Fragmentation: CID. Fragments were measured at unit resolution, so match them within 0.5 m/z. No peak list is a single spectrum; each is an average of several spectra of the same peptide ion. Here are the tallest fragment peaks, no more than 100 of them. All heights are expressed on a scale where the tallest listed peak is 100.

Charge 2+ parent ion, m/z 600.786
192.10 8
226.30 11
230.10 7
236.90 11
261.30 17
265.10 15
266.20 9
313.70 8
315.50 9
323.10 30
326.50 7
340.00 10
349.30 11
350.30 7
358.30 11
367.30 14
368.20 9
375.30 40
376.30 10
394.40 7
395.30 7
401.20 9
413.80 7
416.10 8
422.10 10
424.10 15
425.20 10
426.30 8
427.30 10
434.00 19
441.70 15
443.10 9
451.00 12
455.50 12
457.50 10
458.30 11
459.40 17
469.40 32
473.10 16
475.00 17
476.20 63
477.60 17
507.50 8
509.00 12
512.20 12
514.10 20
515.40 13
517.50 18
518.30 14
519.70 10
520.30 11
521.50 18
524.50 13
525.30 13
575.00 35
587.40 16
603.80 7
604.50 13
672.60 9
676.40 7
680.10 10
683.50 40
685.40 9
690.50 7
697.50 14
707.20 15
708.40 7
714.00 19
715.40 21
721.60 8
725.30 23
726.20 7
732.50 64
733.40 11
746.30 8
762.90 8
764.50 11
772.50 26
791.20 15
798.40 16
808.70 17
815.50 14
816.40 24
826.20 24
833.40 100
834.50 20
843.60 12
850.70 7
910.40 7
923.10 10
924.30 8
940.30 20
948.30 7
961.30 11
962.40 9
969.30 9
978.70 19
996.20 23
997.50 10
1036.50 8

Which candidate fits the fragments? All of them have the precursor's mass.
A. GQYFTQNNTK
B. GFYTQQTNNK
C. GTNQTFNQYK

B fits best. Counting the matched b and y ions gives 5 for A, 12 for B and 4 for C.

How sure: 99%
Labelled peaks: y2 +NK (261.30), y3 +N (375.30), y4 +T (476.20), y6 +QQ (732.50), y7 +T (833.40), b4 (469.40), b6 +QQ (725.30), b8 +TN (940.30), b6-18 (707.20), b9-18 (1036.50), a3 (340.00), y3 isotope (376.30), b6 isotope (726.20), y6 isotope (733.40), y7 isotope (834.50)